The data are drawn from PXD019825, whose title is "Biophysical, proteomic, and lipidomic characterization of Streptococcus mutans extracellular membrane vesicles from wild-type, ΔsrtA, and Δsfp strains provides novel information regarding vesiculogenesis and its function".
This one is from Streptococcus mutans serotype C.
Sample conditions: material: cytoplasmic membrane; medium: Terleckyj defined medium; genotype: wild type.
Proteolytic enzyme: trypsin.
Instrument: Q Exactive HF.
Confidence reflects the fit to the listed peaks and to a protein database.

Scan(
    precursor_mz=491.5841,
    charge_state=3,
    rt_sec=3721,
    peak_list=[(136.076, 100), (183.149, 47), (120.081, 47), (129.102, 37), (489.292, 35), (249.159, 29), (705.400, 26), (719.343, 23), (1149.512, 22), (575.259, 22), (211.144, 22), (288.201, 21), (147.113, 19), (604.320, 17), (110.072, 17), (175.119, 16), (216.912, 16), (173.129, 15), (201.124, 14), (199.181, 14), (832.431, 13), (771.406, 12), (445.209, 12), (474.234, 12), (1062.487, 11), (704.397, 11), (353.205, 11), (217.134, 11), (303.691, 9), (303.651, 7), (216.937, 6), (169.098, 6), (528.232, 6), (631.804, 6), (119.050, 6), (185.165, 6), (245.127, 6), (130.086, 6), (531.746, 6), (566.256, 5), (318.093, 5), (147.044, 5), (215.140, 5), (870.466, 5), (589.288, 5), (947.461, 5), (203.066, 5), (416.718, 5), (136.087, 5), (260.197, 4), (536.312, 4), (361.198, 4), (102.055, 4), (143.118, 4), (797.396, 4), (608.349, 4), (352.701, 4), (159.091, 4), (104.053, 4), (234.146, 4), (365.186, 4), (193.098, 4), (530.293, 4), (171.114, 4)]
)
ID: IPLSN(deam)DLDDWRK
Certainty: 99%
Other candidates: none found
Molecular formula: C65H101N17O22 | Error: -0.2 ppm | Backbone bonds with an ion: 9 of 11 | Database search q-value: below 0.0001 | Measured neutral mass: 1471.730 Da
Annotation:
129.102: y1-H2O
130.086: y1-NH3
147.113: y1
159.091: imm W
183.149: a2
211.144: b2
318.093: internal SN(deam)D
416.718: y6²⁺
474.234: y7²⁺
489.292: y3
528.232: internal PLSN(deam)D
531.746: y8²⁺
566.256: y9-H2O²⁺
575.259: y9²⁺
604.320: y4
631.804: y10²⁺
719.343: y5
832.431: y6
947.461: y7
1062.487: y8
1149.512: y9